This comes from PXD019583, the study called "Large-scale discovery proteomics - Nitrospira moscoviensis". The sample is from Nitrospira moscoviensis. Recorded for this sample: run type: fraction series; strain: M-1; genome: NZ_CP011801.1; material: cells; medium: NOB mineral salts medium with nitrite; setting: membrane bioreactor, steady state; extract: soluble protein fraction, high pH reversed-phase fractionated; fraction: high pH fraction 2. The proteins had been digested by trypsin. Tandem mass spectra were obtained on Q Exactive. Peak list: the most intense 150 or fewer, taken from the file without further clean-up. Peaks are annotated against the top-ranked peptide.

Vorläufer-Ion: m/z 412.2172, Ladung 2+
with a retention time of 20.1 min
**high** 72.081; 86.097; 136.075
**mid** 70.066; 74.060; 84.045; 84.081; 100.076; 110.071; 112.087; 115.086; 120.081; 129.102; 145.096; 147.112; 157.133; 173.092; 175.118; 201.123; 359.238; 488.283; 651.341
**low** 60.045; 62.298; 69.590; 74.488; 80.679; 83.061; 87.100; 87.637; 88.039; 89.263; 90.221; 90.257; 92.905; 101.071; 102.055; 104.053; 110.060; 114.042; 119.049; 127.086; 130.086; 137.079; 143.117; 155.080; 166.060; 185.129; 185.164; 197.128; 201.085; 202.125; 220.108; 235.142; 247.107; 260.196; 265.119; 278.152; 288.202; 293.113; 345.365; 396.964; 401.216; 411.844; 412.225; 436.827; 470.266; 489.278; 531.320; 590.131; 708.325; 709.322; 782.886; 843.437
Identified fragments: 175.118 y1+ +R, 288.202 y2+ +L, 359.238 y3+ +A, 488.283 y4+ +E, 651.341 y5+ +Y, 173.092 b2+ +AT, 470.266 y4-H2O+, 155.080 b2-H2O+, 145.096 a2+, 157.133 internal AL-CO, 185.129 internal AL, 201.085 internal EA, 247.107 internal TY-H2O, 265.119 internal TY, 293.113 internal YE, 74.060 immonium T, 84.045 immonium E-H2O, 86.097 immonium L/I, 102.055 immonium E, 112.087 immonium R-NH3, 136.075 immonium Y, 87.100 immonium L/I 13C, 137.079 immonium Y 13C
Best match: ATYEALR - secure, 98%
Theoretical neutral mass: 822.4236 Da; Precursor mass error: -4.5 ppm; Matched intensity: 49%; Backbone bonds with an ion: 5 of 6; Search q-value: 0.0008; Source protein: Putative Secretion protein HlyD (NITMOv2_2920, A0A0K2GEE3); Protein positions: 212-218; Taxon: Nitrospira moscoviensis; Neutral mass: 822.420 Da; Stretches of unproven order: A1-T2